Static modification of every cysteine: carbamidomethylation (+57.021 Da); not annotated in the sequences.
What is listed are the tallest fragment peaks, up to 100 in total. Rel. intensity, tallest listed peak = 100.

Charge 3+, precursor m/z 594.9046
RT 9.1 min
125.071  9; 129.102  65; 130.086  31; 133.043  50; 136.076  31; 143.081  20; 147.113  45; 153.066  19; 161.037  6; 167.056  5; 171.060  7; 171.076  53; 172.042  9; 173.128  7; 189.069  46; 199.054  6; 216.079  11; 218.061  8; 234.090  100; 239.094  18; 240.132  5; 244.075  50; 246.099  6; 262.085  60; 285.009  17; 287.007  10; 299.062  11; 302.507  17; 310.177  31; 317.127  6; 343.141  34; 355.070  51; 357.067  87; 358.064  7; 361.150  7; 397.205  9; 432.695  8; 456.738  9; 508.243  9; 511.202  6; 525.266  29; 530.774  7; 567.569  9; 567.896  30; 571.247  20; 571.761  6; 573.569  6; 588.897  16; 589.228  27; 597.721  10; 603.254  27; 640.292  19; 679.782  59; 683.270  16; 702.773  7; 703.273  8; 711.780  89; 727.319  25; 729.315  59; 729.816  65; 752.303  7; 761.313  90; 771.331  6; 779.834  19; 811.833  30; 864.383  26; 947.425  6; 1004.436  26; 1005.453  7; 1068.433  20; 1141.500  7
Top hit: CTVGCHGM(ox)HSDQSYK
Certainty: 0.99
Other candidates: none
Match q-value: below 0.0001; Protein match: Apolipophorins (100120378, A0A7M7G5E8); Organism: Nasonia vitripennis; Neutral mass: 1781.692 Da; Residues whose order the peaks leave open: G7-M8
Peak annotations: 129.10 = y1-18, 130.09 = y1-17, 133.04 = a1, 136.08 = imm(Y), 147.11 = y1, 218.06 = internal GC, 234.09 = a2, 244.08 = b2-18, 262.09 = b2, 310.18 = y2, 317.13 = internal VGC, 343.14 = b3-18, 361.15 = b3, 397.21 = y3, 432.70 = y7^2, 508.24 = y4-17, 525.27 = y4, 573.57 = p-64^3, 588.90 = p-18^3, 589.23 = p-17^3, 603.25 = y10^2, 640.29 = y5, 679.78 = y12-64^2, 683.27 = y11^2, 702.77 = y12-18^2, 703.27 = y12-17^2, 711.78 = y12^2, 727.32 = y6, 729.32 = y13-64^2, 729.82 = y13-64^2 iso1, 752.30 = y13-18^2, 761.31 = y13^2, 779.83 = y14-64^2, 811.83 = y14^2, 864.38 = y7, 947.43 = y8-64, 1004.44 = y9-64, 1068.43 = y9, 1141.50 = y10-64

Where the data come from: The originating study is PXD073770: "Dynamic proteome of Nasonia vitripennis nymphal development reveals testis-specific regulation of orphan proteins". The sample material stems from Nasonia vitripennis. Enzyme used for proteolysis: trypsin. Note that the instrument was Q Exactive HF.